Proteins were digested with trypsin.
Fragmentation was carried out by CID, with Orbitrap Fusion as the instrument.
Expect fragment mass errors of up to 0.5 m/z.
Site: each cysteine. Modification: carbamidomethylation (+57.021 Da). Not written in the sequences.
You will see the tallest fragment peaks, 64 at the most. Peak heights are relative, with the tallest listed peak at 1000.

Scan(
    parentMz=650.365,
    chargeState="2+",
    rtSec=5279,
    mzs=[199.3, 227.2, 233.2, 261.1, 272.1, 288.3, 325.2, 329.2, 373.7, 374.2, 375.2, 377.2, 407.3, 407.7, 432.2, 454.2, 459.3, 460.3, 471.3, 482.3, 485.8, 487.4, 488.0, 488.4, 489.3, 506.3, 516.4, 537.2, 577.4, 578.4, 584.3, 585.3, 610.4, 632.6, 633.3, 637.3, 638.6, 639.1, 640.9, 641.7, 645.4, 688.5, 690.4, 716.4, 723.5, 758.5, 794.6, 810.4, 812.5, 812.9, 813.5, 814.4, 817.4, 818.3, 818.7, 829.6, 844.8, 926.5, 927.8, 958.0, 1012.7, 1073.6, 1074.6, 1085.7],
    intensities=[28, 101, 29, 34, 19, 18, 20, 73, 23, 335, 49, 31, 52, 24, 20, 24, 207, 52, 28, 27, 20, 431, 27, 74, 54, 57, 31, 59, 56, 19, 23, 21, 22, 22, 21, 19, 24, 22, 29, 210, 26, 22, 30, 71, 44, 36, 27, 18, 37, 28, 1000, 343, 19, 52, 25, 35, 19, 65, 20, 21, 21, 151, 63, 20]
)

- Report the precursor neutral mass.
  Using (m/z − 1.00728) × 2, the mass is 1298.715 Da.

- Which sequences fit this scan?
  ILFLPGPETNAK
Certainty: good
Runners-up: LLAALQLAESDR, speculative

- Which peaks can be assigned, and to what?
  a2 = 199.3, b2 = 227.2, b3 = 374.2, b3 M+1 = 375.2, y8++ = 407.3, a4 = 459.3, b4 = 487.4, b5 = 584.3, parent-H2O++ = 641.7, y7 = 716.4, y8 = 813.5, y8 M+1 = 814.4, y9 = 926.5, y10 = 1073.6, y10 M+1 = 1074.6

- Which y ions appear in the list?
  y7, y8, y9 and y10.